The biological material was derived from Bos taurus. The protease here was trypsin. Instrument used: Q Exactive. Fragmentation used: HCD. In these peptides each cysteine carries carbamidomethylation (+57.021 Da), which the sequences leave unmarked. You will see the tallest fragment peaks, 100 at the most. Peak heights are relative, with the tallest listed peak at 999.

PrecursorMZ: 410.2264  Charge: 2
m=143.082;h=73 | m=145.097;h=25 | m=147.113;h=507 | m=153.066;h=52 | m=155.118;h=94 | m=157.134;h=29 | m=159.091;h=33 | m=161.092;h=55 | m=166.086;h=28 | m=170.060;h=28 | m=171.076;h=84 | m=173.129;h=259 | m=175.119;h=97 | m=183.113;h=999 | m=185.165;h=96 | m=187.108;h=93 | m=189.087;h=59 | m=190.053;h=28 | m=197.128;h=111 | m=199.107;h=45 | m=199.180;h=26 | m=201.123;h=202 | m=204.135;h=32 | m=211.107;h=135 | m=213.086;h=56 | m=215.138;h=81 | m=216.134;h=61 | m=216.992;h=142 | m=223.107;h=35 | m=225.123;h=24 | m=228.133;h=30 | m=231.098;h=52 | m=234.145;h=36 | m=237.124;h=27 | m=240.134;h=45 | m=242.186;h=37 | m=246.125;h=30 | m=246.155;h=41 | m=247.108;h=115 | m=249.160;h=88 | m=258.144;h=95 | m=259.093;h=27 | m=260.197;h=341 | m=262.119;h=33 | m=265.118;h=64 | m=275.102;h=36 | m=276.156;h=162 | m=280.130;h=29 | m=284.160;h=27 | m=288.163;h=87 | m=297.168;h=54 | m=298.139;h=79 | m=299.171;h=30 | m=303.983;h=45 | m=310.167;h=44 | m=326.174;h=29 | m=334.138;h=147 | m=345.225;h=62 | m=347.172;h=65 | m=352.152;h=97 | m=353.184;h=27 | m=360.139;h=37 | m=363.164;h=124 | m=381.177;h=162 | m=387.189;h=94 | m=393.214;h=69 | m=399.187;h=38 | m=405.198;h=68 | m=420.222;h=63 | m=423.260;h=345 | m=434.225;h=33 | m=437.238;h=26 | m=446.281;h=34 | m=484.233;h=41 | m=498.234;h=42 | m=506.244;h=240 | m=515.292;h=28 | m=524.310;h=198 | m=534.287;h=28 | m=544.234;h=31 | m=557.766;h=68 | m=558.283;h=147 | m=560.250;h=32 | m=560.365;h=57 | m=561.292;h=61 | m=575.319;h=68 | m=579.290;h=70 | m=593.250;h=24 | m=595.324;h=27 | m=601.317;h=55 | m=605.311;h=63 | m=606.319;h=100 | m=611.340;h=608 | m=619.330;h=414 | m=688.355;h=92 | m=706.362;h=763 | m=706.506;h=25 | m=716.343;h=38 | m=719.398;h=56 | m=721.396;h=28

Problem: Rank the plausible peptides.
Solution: LSLTEEK
Match probability: 99%

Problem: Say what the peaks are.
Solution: y(1) 147.113, y(2) 276.156, y(3) 405.198, y(4) 506.244, y(5) 619.330, y(5)(2+) 310.167, y(6) 706.362, b(2) 201.123, y(2)-H2O 258.144, y(3)-H2O 387.189, y(5)-H2O 601.317, y(6)-H2O 688.355, b(2)-H2O 183.113, a(2) 173.129, TEE internal 360.139

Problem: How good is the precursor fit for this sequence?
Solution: The calculated m/z is 410.2266, so the error is -0.4 ppm.